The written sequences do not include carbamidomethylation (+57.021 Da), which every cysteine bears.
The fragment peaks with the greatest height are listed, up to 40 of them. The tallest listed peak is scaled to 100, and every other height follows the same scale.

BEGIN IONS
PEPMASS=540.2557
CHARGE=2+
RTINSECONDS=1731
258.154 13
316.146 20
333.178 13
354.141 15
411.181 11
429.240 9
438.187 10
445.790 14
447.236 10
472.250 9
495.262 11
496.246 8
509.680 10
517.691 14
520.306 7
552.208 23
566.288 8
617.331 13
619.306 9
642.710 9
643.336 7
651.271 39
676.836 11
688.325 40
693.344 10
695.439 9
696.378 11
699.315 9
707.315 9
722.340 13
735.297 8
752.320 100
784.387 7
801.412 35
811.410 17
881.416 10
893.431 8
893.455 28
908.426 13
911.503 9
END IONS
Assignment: DVITVDDM(ox)R
Probability correct: 99%
Mass error: +0.3 ppm; Explained intensity: 44%; Bond coverage: 4 of 8; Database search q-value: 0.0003; Source protein: Adenosylhomocysteinase (ahcY, Q9ABH0); Order not fixed by the main ion series: D1-I3, D7-R9
Interpreted peaks: y_2-CH4SO at 258.154; b_4 at 429.240; y_4 at 552.208; b_6 at 643.336; y_5 at 651.271; y_6-CH4SO at 688.325; y_6-NH3 at 735.297; y_6 at 752.320; y_7-CH4SO at 801.412

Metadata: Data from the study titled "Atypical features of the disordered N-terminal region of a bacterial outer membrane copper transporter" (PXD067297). The sample material stems from Caulobacter vibrioides NA1000. Periplasmic/OM extraction with Zwittergent, FASP digestion with trypsin or trypsin/Glu-C, nanoElute C18 column, timsTOF Pro PASEF, Mascot search. The sample: strain: NA1000; medium: PYE. For digestion, trypsin was used. Note that the instrument was timsTOF Pro.